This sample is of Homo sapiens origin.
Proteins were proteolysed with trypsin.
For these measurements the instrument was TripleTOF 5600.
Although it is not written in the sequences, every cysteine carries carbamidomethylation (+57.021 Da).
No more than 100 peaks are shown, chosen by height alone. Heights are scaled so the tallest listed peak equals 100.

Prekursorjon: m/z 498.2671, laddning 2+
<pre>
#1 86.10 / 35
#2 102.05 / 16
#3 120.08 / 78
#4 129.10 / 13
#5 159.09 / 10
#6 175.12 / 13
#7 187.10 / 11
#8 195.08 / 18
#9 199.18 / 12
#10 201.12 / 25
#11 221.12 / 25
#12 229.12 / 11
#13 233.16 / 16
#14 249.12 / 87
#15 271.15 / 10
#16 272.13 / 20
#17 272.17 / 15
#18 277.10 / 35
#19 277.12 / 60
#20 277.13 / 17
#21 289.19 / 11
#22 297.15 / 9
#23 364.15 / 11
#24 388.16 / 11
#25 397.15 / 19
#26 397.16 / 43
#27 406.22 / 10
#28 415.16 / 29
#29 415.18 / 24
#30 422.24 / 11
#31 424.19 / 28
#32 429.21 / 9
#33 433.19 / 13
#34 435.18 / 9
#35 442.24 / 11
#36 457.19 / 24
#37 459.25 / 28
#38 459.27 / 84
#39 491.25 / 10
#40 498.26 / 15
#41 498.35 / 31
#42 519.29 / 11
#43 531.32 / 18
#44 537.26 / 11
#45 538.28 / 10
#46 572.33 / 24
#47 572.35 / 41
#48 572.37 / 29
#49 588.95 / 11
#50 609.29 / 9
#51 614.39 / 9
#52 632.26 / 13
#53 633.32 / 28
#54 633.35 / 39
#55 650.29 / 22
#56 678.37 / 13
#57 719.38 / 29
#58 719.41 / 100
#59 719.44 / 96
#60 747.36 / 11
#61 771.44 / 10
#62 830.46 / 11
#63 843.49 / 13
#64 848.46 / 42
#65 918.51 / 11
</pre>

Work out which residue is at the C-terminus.
R, that is, arginine.

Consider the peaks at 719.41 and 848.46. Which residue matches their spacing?
The distance between the peaks is 129.05, which fits the residue mass of glutamate (E), 129.04.

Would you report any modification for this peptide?
No, none to report.

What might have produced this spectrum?
FEFLGINR
Estimated confidence: 99%

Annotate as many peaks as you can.
86.10 imm(L/I), 102.05 imm(E), 120.08 imm(F), 175.12 y1, 249.12 a2, 271.15 y2-H2O, 272.13 y2-NH3, 277.12 b2, 424.19 b3, 442.24 y4-NH3, 459.27 y4, 572.35 y5, 719.41 y6, 830.46 y7-H2O, 848.46 y7

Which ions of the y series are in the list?
y1, y4, y5, y6 and y7.

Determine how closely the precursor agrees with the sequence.
Calculation gives m/z 498.2691, hence an error of -4.0 ppm.